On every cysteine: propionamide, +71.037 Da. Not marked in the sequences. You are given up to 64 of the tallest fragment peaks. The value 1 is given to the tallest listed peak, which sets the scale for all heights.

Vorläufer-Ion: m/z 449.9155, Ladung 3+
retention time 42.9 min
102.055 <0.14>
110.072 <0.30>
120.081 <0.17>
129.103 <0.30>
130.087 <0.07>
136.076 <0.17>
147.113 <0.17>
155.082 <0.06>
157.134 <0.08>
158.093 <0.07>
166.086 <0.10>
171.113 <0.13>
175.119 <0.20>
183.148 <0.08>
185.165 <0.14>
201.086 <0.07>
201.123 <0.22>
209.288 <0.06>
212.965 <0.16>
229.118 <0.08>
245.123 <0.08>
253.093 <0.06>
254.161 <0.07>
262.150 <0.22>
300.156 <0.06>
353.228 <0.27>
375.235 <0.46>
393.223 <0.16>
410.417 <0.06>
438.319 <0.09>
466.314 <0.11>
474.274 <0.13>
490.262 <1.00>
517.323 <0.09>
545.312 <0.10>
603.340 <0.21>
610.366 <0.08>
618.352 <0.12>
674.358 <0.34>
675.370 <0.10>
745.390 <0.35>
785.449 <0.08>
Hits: {"KVM[Oxidation]VAEALDISR": "confident"}
PTMs: oxidation on M3 | Mass error: +1.4 ppm | Matched intensity: 55% | Bonds covered: 8 of 11 | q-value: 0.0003 | Neutral mass: 1346.725 Da
Matched peaks: 175.119 is y1, 262.150 is y2, 375.235 is y3, 490.262 is y4, 603.340 is y5, 474.274 is b4, 545.312 is b5, 674.358 is b6, 745.390 is b7, 158.093 is y1-NH3, 245.123 is y2-NH3, 171.113 is int(VA), 201.086 is int(AE), 201.123 is int(IS), 229.118 is int(LD), 300.156 is int(VAE), 102.055 is immonium E

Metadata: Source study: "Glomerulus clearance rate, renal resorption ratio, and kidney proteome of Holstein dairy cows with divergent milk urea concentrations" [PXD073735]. The biological source of the sample is Bos taurus. Peptides were produced with trypsin as the protease. Source instrument: Q Exactive HF.